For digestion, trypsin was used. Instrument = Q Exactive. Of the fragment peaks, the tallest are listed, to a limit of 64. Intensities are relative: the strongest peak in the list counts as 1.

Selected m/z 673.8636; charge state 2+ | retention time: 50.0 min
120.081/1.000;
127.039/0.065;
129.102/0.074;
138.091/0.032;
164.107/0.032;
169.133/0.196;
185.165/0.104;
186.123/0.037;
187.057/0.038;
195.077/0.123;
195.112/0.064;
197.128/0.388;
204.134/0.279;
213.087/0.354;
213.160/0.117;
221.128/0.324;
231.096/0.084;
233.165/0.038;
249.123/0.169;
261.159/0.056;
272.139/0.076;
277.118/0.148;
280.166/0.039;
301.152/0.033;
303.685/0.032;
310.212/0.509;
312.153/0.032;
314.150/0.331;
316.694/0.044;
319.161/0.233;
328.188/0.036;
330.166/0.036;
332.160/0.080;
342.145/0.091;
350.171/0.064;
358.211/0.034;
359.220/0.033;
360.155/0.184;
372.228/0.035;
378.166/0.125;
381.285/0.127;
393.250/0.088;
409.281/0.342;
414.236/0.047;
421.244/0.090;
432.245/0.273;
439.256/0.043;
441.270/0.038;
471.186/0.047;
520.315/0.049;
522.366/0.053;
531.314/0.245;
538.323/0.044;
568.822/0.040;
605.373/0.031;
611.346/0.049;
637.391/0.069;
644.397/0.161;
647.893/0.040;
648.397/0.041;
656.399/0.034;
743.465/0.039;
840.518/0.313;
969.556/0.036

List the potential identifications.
{"(ac)-STFEPVIVIDGK": "99%"}

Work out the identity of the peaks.
120.081 = immonium F | 129.102 = y1-H2O | 169.133 = int(PV-CO) | 185.165 = int(VI-CO) | 186.123 = y2-H2O | 197.128 = int(PV) | 204.134 = y2 | 213.087 = b2-H2O | 213.160 = int(VI) | 221.128 = int(TF-CO) | 231.096 = b2 | 249.123 = int(TF) | 277.118 = int(FE) | 301.152 = y3-H2O | 310.212 = int(PVI) | 319.161 = y3 | 328.188 = int(VID) | 350.171 = a3 | 360.155 = b3-H2O | 378.166 = b3 | 409.281 = int(PVIV) | 414.236 = y4-H2O | 432.245 = y4 | 439.256 = int(EPVI) | 441.270 = int(IVID) | 522.366 = int(PVIVI) | 531.314 = y5 | 637.391 = int(PVIVID) | 644.397 = y6 | 743.465 = y7 | 840.518 = y8 | 969.556 = y9

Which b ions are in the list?
b2 and b3.